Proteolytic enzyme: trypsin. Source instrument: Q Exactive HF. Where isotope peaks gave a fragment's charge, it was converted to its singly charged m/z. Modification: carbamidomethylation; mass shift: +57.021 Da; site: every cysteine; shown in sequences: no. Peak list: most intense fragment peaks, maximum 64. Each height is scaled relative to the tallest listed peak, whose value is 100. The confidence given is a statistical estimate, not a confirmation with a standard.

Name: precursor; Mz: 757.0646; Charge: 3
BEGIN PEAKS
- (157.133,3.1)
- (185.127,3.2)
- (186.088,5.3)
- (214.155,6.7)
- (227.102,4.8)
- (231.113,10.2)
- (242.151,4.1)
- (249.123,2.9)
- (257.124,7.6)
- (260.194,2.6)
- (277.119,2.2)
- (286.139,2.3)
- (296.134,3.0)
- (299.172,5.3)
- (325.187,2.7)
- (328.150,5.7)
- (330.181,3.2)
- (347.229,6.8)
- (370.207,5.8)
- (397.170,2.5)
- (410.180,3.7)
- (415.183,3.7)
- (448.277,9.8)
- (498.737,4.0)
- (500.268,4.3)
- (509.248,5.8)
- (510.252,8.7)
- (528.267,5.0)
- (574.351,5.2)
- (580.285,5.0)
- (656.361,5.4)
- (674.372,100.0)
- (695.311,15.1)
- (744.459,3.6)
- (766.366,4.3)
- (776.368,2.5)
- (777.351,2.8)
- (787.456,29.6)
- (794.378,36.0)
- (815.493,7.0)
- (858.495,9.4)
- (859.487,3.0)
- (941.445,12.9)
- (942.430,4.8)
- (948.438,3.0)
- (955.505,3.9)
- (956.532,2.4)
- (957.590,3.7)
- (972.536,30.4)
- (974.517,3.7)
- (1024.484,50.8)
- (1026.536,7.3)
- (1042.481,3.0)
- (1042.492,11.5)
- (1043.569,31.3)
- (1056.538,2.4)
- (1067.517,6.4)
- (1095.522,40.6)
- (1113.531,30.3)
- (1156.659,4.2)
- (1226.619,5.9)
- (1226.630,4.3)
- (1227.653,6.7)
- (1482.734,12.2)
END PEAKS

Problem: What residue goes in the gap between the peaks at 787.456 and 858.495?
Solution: A difference of 71.039 is observed; it matches alanine (A), residue mass 71.037.

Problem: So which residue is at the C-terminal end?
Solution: The residue is lysine (K).

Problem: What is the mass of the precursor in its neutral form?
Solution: 2268.172 Da, obtained as 3 × (m/z − 1.00728).

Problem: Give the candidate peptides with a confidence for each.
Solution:
  TGHNVADVFTAIANAIPETSLK (near certain)

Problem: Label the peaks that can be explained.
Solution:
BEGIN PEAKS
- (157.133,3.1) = internal AI-CO
- (185.127,3.2) = internal AI
- (186.088,5.3) = internal AN
- (214.155,6.7) = none
- (227.102,4.8) = internal PE
- (231.113,10.2) = internal FT-H2O
- (242.151,4.1) = none
- (249.123,2.9) = internal FT
- (257.124,7.6) = internal ANA
- (260.194,2.6) = y2
- (277.119,2.2) = none
- (286.139,2.3) = internal VAD
- (296.134,3.0) = b3
- (299.172,5.3) = internal IAN
- (325.187,2.7) = none
- (328.150,5.7) = internal PET
- (330.181,3.2) = none
- (347.229,6.8) = y3
- (370.207,5.8) = internal AIAN
- (397.170,2.5) = none
- (410.180,3.7) = b4
- (415.183,3.7) = internal PETS
- (448.277,9.8) = y4
- (498.737,4.0) = none
- (500.268,4.3) = none
- (509.248,5.8) = b5
- (510.252,8.7) = none
- (528.267,5.0) = internal PETSL
- (574.351,5.2) = none
- (580.285,5.0) = b6
- (656.361,5.4) = y6-H2O
- (674.372,100.0) = y6
- (695.311,15.1) = b7
- (744.459,3.6) = none
- (766.366,4.3) = none
- (776.368,2.5) = b8-H2O
- (777.351,2.8) = b8-NH3
- (787.456,29.6) = y7
- (794.378,36.0) = b8
- (815.493,7.0) = none
- (858.495,9.4) = y8
- (859.487,3.0) = none
- (941.445,12.9) = b9
- (942.430,4.8) = none
- (948.438,3.0) = none
- (955.505,3.9) = y9-NH3
- (956.532,2.4) = none
- (957.590,3.7) = none
- (972.536,30.4) = y9
- (974.517,3.7) = none
- (1024.484,50.8) = b10-H2O
- (1026.536,7.3) = y10-NH3
- (1042.481,3.0) = none
- (1042.492,11.5) = b10
- (1043.569,31.3) = y10
- (1056.538,2.4) = none
- (1067.517,6.4) = none
- (1095.522,40.6) = b11-H2O
- (1113.531,30.3) = b11
- (1156.659,4.2) = y11
- (1226.619,5.9) = b12
- (1226.630,4.3) = none
- (1227.653,6.7) = none
- (1482.734,12.2) = b15
END PEAKS